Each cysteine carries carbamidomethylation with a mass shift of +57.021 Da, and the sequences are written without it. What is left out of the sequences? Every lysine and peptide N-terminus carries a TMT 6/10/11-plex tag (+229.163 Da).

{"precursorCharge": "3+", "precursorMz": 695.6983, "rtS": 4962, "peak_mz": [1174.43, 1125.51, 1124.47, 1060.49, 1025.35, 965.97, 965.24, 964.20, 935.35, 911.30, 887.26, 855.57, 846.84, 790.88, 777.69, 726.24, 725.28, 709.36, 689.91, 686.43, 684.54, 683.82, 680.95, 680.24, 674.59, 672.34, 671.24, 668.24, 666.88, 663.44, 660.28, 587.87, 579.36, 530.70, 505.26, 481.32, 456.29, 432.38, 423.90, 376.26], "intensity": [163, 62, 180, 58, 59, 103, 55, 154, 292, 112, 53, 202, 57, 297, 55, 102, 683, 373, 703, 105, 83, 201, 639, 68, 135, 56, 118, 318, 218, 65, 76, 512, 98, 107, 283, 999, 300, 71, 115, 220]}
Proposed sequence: RPFSEDVNWGYEK, 0.99
Modified residues: only the fixed ones
Share of listed intensity explained: 77%
Bond coverage: 9 of 12
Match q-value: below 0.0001
Protein match: Secretogranin-1 (Chgb, P16014)
Annotated peaks: 376.26 -> y1; 423.90 -> b5^2; 456.29 -> y5^2; 481.32 -> b6^2; 505.26 -> y2; 530.70 -> b7^2; 587.87 -> b8^2; 668.24 -> y3; 680.95 -> b9^2; 684.54 -> y9^2; 689.91 -> p-H2O^3; 709.36 -> b10^2; 725.28 -> y4; 726.24 -> y4 isotope; 790.88 -> b11^2; 855.57 -> b12^2; 911.30 -> y5; 1025.35 -> y6; 1060.49 -> b7; 1124.47 -> y7; 1125.51 -> y7 isotope; 1174.43 -> b8

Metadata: Organism: Mus musculus. The peptides result from digestion with trypsin. Fragmentation technique: CID. The fragment scans are low resolution (about ±0.5 m/z).